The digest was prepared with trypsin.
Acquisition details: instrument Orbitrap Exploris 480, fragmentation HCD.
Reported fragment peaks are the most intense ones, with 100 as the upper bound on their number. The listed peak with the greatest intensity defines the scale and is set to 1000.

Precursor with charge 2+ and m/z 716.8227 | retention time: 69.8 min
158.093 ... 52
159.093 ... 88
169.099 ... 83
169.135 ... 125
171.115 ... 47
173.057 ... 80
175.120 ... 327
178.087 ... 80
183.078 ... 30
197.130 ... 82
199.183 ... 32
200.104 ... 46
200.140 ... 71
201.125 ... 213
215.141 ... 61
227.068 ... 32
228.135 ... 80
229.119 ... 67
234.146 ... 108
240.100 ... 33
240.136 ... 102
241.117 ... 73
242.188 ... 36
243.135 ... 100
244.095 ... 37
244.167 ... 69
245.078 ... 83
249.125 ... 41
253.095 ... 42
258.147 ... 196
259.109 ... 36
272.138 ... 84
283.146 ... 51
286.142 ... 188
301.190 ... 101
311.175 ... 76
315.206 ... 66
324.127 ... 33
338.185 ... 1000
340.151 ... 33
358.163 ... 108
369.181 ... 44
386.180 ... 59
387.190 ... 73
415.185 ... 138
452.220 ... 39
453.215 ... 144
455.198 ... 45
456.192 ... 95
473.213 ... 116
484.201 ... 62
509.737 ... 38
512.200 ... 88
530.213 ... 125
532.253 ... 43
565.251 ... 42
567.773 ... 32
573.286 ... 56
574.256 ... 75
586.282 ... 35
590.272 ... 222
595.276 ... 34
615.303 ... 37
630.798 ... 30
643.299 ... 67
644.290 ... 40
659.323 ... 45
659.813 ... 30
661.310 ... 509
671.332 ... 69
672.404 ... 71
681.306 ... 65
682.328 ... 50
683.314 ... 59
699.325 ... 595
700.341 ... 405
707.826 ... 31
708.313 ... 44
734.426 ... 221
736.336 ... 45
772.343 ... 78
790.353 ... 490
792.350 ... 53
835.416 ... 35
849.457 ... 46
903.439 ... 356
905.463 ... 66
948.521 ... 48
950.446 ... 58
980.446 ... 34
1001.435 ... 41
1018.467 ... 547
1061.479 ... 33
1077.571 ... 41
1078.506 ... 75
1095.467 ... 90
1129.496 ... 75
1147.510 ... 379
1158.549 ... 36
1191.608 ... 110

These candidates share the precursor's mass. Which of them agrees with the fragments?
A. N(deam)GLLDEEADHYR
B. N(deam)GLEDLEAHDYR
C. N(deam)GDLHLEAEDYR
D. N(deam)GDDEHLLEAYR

Selected: B, N(deam)GLEDLEAHDYR.

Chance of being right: 99%
Peak annotations:
m/z 338.185: y2
m/z 1018.467: y8
m/z 661.310: y5
m/z 790.353: y6
m/z 1147.510: y9
m/z 903.439: y7
m/z 175.120: y1
m/z 590.272: y4
m/z 201.125: internal-DL-CO
m/z 258.147: a3
m/z 286.142: b3
m/z 453.215: y3
m/z 415.185: b4
m/z 530.213: b5
m/z 358.163: internal-LED
m/z 243.135: internal-LE
m/z 1095.467: b10
m/z 512.200: b5-H2O
m/z 245.078: internal-ED
m/z 173.057: b2
m/z 772.343: b7
m/z 574.256: y9^2+
m/z 1129.496: y9-H2O
m/z 387.190: a4
m/z 643.299: b6
m/z 229.119: internal-DL
m/z 215.141: internal-LE-CO
m/z 158.093: y1-NH3
m/z 171.115: internal-GL
m/z 708.313: precursor-NH3^2+
m/z 565.251: y9-H2O^2+
m/z 253.095: internal-HD
m/z 1001.435: y8-NH3
m/z 644.290: y5-NH3
m/z 452.220: y7^2+
m/z 509.737: y8^2+
m/z 615.303: a6
m/z 980.446: b9
m/z 340.151: internal-LED-H2O
m/z 227.068: internal-ED-H2O
m/z 707.826: precursor-H2O^2+
m/z 630.798: y10^2+